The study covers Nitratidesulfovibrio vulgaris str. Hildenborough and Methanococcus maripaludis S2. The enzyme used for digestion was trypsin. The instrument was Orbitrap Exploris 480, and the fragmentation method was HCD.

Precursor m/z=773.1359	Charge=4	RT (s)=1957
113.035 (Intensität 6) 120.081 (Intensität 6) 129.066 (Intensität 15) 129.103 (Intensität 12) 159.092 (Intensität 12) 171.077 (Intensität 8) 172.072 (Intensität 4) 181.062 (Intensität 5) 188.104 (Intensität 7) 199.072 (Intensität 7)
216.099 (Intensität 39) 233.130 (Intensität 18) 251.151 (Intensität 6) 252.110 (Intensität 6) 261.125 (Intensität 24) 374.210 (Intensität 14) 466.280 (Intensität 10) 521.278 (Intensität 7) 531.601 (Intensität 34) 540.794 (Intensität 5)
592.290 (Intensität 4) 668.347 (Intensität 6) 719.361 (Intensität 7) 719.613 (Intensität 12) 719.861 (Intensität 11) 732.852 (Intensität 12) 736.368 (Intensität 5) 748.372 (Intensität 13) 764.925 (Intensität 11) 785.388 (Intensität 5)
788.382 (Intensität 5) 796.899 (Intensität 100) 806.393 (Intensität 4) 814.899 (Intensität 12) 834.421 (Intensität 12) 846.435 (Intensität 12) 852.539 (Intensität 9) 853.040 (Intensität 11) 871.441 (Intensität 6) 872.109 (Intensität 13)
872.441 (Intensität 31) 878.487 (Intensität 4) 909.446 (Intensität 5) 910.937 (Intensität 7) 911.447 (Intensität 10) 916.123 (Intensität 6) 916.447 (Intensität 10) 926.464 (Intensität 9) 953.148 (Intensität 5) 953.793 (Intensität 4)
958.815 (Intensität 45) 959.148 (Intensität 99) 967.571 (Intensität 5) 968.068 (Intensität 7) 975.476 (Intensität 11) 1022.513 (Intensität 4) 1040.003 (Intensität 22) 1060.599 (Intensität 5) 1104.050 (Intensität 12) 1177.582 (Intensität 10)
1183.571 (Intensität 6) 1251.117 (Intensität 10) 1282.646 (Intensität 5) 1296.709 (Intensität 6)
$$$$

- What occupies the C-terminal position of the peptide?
  K = lysine.

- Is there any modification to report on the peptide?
  No modification to report.

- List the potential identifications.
  1. TNPYIFFKEEEVPGGWDRDITEYRK | 99%

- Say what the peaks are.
  466.280 -> y(3), 540.794 -> y(8)^2+, 719.861 -> y(11)^2+, 748.372 -> y(12)^2+, 796.899 -> y(13)^2+, 531.601 -> y(13)^3+, 846.435 -> y(14)^2+, 975.476 -> y(16)^2+, 1040.003 -> y(17)^2+, 1104.050 -> y(18)^2+, 1177.582 -> y(19)^2+, 785.388 -> y(19)^3+, 1251.117 -> y(20)^2+, 834.421 -> y(20)^3+, 872.109 -> y(21)^3+, 926.464 -> y(22)^3+, 958.815 -> y(23)^3+, 719.361 -> y(23)^4+, 216.099 -> b(2), 736.368 -> b(6), 129.103 -> y(1)-18, 788.382 -> y(13)-17^2+, 199.072 -> b(2)-17, 188.104 -> a(2), 233.130 -> internal PY-28, 261.125 -> internal PY, 374.210 -> internal PYI, 521.278 -> internal PYIF, 668.347 -> internal PYIFF, 120.081 -> imm(F), 159.092 -> imm(W), 719.613 -> y(23)^4+ iso1, 872.441 -> y(21)^3+ iso1, 959.148 -> y(23)^3+ iso1